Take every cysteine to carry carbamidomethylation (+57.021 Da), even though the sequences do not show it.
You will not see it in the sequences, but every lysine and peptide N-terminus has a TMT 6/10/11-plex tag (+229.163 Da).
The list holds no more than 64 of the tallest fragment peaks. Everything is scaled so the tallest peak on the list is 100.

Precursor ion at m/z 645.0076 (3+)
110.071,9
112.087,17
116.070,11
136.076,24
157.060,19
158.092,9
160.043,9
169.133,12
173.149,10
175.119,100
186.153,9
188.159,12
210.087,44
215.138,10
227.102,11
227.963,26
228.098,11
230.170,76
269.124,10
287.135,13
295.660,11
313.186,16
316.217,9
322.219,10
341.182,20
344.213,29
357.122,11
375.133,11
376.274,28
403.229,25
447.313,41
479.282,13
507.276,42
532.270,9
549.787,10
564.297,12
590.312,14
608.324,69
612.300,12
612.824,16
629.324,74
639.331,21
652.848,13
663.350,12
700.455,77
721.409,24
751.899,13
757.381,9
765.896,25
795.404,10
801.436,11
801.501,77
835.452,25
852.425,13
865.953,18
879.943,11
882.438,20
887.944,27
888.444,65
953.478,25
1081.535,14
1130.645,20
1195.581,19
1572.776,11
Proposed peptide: NYTLNQANRPEVER (0.99)
Modifications: only the fixed ones
Formula: C79[13C]4H134N25[15N]O27
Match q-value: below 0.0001
Source protein: Serine/threonine-protein phosphatase 4 regulatory subunit 3 (flfl, Q9VFS5)
Protein positions: 402-415
Species: Drosophila melanogaster
Ion assignments:
y1	175.119
tag ion	230.170
y5	629.324
b3	608.324
b2	507.276
b1	344.213
b11^2	765.896
b5	835.452
y8-17	953.478
y3	403.229
Y immonium	136.076
b4	721.409
parent-17^3	639.331
y7-17	882.438
y10-17	1195.581
R-17 immonium	112.087
y9-17	1081.535
b3-18	590.312
y2-17	287.135
b9^2	652.848
a2	479.282
y5-17	612.300
y11^2	663.350
int(PE)	227.102
b13^2	879.943
y13-17	1572.776
int(TL)	215.138
y9^2	549.787
y13^2	795.404
y4	532.270
a1	316.217
y1-17	158.092
b11-17^2	757.381

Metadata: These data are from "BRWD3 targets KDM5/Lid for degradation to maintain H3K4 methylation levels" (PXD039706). Source organism: Drosophila melanogaster. The sample: material: embryos; time: 18-24 h after egg laying; extract: anti-HA immunoprecipitation; mixed conditions: BRWD3-HA IP and Oregon-R control IP, 3 replicates each. Enzyme used for proteolysis: trypsin. Peptides were fragmented with HCD and the spectra were recorded on Orbitrap Fusion.